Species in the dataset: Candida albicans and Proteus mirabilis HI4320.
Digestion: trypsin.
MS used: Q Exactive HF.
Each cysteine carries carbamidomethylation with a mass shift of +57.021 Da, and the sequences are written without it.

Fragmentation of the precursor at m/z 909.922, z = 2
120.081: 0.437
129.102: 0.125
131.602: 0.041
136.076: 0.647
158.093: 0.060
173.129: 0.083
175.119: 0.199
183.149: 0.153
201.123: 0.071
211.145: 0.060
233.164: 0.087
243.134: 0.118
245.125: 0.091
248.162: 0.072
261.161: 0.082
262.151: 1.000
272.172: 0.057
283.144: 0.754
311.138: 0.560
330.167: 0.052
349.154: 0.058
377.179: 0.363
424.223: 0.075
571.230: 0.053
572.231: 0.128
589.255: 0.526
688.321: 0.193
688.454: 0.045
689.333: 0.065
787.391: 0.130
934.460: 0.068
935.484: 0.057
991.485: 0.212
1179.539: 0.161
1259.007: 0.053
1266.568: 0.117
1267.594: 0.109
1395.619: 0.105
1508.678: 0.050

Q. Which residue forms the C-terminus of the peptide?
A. It is arginine (R).

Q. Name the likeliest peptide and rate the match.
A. YFIESGMGFVVPDDSR
Est. probability: 99%

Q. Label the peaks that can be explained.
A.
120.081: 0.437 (F immonium)
129.102: 0.125 (none)
131.602: 0.041 (none)
136.076: 0.647 (Y immonium)
158.093: 0.060 (y1-NH3)
173.129: 0.083 (none)
175.119: 0.199 (y1)
183.149: 0.153 (none)
201.123: 0.071 (none)
211.145: 0.060 (none)
233.164: 0.087 (internal-FI-CO)
243.134: 0.118 (internal-IE)
245.125: 0.091 (y2-NH3)
248.162: 0.072 (none)
261.161: 0.082 (internal-FI)
262.151: 1.000 (y2)
272.172: 0.057 (none)
283.144: 0.754 (a2)
311.138: 0.560 (b2)
330.167: 0.052 (internal-IES)
349.154: 0.058 (none)
377.179: 0.363 (y3)
424.223: 0.075 (b3)
571.230: 0.053 (none)
572.231: 0.128 (y5-NH3)
589.255: 0.526 (y5)
688.321: 0.193 (y6)
688.454: 0.045 (none)
689.333: 0.065 (none)
787.391: 0.130 (y7)
934.460: 0.068 (y8)
935.484: 0.057 (none)
991.485: 0.212 (y9)
1179.539: 0.161 (y11)
1259.007: 0.053 (none)
1266.568: 0.117 (y12)
1267.594: 0.109 (none)
1395.619: 0.105 (y13)
1508.678: 0.050 (y14)

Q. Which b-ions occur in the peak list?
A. b2 and b3.

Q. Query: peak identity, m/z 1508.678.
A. m/z 1508.678, ion y14, the last 14 residues (IESGMGFVVPDDSR), charge 1+.

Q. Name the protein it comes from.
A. Ribonuclease R (rnr, B4F273, Proteus mirabilis), residues 156 to 171.

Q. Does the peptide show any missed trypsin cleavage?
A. No.